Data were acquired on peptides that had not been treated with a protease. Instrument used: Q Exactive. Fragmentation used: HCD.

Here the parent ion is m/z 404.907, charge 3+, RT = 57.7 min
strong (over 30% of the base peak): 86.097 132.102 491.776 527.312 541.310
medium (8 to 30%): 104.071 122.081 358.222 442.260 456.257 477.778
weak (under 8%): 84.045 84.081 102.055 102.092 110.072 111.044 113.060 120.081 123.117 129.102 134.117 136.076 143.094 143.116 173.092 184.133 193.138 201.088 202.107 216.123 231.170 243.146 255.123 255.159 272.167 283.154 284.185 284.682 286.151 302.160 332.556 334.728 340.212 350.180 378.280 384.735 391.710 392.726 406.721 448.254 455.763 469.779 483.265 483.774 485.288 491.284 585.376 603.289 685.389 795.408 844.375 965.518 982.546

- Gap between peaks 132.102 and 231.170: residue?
  The separation is 99.068, consistent with valine (V) at residue mass 99.068.

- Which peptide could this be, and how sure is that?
  REQRELVAVL - confident

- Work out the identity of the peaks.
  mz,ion
84.045,imm. E-18
86.097,imm. L/I
102.055,imm. E
132.102,y1
231.170,y2
286.151,b2
350.180,b5^2
406.721,b6^2
456.257,b7^2
483.265,b8-17^2
491.776,b8^2
541.310,b9^2
795.408,b6-17
965.518,b8-17
982.546,b8

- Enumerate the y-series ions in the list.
  y1 and y2.

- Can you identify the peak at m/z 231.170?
  m/z 231.170 represents y2, namely the last 2 residues (VL), charge 1+.

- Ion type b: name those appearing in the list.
  b2, b5, b6, b7, b8 and b9.